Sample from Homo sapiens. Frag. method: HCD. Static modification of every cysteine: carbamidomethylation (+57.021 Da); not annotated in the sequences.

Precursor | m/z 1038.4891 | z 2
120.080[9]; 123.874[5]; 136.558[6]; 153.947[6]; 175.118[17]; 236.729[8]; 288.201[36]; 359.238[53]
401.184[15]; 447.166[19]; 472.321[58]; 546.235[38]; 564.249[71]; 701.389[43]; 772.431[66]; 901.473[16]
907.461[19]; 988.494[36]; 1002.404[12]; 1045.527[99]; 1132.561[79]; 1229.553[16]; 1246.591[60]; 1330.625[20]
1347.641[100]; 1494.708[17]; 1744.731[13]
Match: CVFYFLNSGSEANDLALR (0.90)
Precursor mass error: -7.0 ppm
Share of listed intensity explained: 63%
Protein: 5-phosphohydroxy-L-lysine phospho-lyase (PHYKPL, Q8IUZ5)
Taxon: Homo sapiens
Peak assignments: 1045.527 = y10, 1132.561 = y11, 772.431 = y7, 1246.591 = y12, 472.321 = y4, 359.238 = y3, 701.389 = y6, 288.201 = y2, 988.494 = y9, 175.118 = y1, 1229.553 = y12-NH3, 901.473 = y8, 120.080 = immonium F